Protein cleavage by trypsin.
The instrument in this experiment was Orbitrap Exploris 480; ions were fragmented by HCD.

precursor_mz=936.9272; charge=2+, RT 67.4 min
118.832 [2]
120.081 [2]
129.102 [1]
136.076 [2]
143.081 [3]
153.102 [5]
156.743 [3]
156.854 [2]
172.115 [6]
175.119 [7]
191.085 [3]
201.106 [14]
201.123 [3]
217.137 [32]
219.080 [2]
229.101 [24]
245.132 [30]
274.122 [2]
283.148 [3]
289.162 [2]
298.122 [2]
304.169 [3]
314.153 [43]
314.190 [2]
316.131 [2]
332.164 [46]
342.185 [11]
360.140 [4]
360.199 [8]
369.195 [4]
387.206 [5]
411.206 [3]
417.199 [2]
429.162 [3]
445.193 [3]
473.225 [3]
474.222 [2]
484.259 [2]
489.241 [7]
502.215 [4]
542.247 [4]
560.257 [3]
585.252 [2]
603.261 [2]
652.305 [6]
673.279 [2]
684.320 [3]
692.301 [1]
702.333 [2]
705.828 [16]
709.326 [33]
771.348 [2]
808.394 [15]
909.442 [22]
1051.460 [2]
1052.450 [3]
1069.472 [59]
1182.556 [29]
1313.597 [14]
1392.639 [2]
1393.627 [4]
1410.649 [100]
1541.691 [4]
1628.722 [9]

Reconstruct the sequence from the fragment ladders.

For precursor m/z 936.9272 and charge 2+: neutral mass 1871.840 Da.

We read the y series from the C-terminus, starting from water plus a proton (19.018):
y1 175.119: +156.101 = R
y2 289.162: +114.043 = N
y3 360.199: +71.037 = A
y4 489.241: +129.042 = E
y5 652.305: +163.064 = Y
y6 709.326: +57.021 = G
y7 808.394: +99.068 = V
y8 909.442: +101.048 = T
y9 1069.472: +160.030 = C(+57.02)
y10 1182.556: +113.084 = L/I
y11 1313.597: +131.041 = M
y12 1410.649: +97.052 = P
y13 1541.691: +131.042 = M
y14 1628.722: +87.031 = S
Remaining mass between the last y ion and MH+: 244.13 = tentatively F + P, or L/I + M, order unknown

b series read N-terminus first; origin at a proton (1.007):
b2 245.132: +244.125 = tentatively F + P, or L/I + M, order unknown
b3 332.164: +87.032 = S
b5 560.257: +228.093 = tentatively D + L/I, or E + V, or M + P, or N + N, order unknown

Result: [244.125 Da]SMPMLC[+57.0215]TVGYEANR, incomplete where a mass is shown. Any L could be I.

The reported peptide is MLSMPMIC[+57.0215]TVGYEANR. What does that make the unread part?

244.125 = ML (calculated 244.125)
The whole peptide comes to 1871.840 Da, against 1871.840 measured.

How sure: near certain
Matched peaks: 175.119 y1, 289.162 y2, 360.199 y3, 489.241 y4, 652.305 y5, 709.326 y6, 808.394 y7, 909.442 y8, 1069.472 y9, 1182.556 y10, 1313.597 y11, 1410.649 y12, 705.828 y12 2+, 1541.691 y13, 771.348 y13 2+, 1628.722 y14, 245.132 b2, 332.164 b3, 560.257 b5, 692.301 y6-NH3, 1051.460 y9-H2O, 1052.450 y9-NH3, 1392.639 y12-H2O, 1393.627 y12-NH3, 314.153 b3-H2O, 445.193 b4-H2O, 542.247 b5-H2O, 217.137 a2, 304.169 a3, 191.085 internal SM-CO, 201.106 internal MP-CO, 201.123 internal LS, 219.080 internal SM, 229.101 internal MP, 274.122 internal IC[+57.0215], 298.122 internal SMP-H2O, 316.131 internal SMP, 342.185 internal PMI, 360.140 internal MPM, 473.225 internal MPMI, 502.215 internal PMIC[+57.0215], 603.261 internal PMIC[+57.0215]T, 702.333 internal PMIC[+57.0215]TV, 136.076 immonium Y